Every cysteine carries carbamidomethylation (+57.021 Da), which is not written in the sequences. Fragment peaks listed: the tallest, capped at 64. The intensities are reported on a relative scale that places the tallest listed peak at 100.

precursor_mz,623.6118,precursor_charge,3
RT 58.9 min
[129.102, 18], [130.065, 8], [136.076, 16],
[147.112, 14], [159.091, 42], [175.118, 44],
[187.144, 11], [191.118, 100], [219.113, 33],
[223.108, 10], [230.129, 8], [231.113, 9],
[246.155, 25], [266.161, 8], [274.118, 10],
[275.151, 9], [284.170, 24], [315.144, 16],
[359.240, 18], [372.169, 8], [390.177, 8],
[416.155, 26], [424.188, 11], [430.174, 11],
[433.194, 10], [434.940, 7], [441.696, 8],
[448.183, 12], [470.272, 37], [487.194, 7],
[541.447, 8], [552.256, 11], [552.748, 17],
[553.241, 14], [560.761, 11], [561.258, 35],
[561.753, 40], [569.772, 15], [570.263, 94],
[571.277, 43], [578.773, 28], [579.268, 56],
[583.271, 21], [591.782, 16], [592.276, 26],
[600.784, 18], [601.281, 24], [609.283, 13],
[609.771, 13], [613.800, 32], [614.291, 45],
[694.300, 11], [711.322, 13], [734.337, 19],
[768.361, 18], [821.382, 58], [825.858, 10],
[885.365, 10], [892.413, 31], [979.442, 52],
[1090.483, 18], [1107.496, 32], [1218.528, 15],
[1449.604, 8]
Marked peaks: {"147.112": "y1", "284.170": "y2", "571.277": "y5", "734.337": "y6", "821.382": "y7", "892.413": "y8", "979.442": "y9", "1107.496": "y10", "711.322": "y12(2+)", "825.858": "y14(2+)", "219.113": "b2", "448.183": "b4", "129.102": "y1-H2O", "266.161": "y2-H2O", "1090.483": "y10-NH3", "1218.528": "y11-NH3", "609.283": "y11-H2O(2+)", "609.771": "y11-NH3(2+)", "315.144": "b3-H2O", "430.174": "b4-H2O", "191.118": "a2", "416.155": "int NDW", "136.076": "immonium Y", "159.091": "immonium W"}
Top candidate: AFNDWQQSASYSEAHK [very high, 99%]
PTMs: none | Molecular formula: C82H113N23O28 | Precursor error: +0.6 ppm | Intensity explained: 44% | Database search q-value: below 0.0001 | Protein match: ABM domain-containing protein (BATR1942_02675, A0ABM5LUL3) | Order taken from the database: A1-F2, N3-D4, W5-Q6, S12-A14

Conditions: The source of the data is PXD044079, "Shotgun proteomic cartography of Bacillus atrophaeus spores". Sample from Bacillus atrophaeus ATCC 9372. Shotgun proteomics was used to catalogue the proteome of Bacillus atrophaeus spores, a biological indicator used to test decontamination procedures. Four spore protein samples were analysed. Digestion of the proteins employed trypsin. Recorded on Q Exactive HF.